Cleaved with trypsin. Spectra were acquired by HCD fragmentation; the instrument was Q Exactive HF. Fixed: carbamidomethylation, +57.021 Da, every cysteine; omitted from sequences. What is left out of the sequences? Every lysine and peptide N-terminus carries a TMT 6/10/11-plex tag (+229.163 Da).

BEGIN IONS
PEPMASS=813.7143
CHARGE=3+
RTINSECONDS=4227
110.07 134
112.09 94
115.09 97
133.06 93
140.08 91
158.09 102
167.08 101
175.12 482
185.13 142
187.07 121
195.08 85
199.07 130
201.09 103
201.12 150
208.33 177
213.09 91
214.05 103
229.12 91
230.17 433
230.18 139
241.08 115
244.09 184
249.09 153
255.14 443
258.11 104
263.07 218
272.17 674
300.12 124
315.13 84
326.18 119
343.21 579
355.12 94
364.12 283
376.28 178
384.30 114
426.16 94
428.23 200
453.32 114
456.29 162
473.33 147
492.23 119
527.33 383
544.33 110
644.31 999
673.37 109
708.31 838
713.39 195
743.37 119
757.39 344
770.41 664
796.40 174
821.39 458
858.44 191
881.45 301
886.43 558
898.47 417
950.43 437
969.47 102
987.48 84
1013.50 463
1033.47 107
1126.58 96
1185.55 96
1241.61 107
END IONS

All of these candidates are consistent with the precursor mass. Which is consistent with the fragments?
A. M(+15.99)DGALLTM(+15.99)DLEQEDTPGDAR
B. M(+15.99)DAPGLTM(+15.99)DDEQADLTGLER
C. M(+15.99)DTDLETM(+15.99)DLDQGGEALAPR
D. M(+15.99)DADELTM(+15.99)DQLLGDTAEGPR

Answer: C
A count of matched b and y ions gives 2 for A, 2 for B, 15 for C and 3 for D.

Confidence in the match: very high, 99%
Assignments: 112.09 -> imm(R-17); 158.09 -> y1-17; 175.12 -> y1; 185.13 -> int. AL; 187.07 -> int. GE; 201.09 -> int. EA; 201.12 -> int. DL-28; 229.12 -> int. DL; 230.17 -> cleaved tag; 244.09 -> int. DQ; 249.09 -> int. TM(+15.99); 255.14 -> y2-17; 258.11 -> int. GEA; 263.07 -> int. M(+15.99)D; 272.17 -> y2; 315.13 -> int. GGEA; 326.18 -> y3-17; 343.21 -> y3; 364.12 -> int. TM(+15.99)D; 428.23 -> b2-64; 456.29 -> y4; 492.23 -> b2; 527.33 -> y5; 644.31 -> b4-64; 708.31 -> b4; 713.39 -> y7; 757.39 -> b5-64; 770.41 -> y8; 821.39 -> b5; 881.45 -> y9-17; 886.43 -> b6-64; 898.47 -> y9; 950.43 -> b6; 987.48 -> b7-64; 1013.50 -> y10; 1033.47 -> b7-18; 1126.58 -> y11; 1241.61 -> y12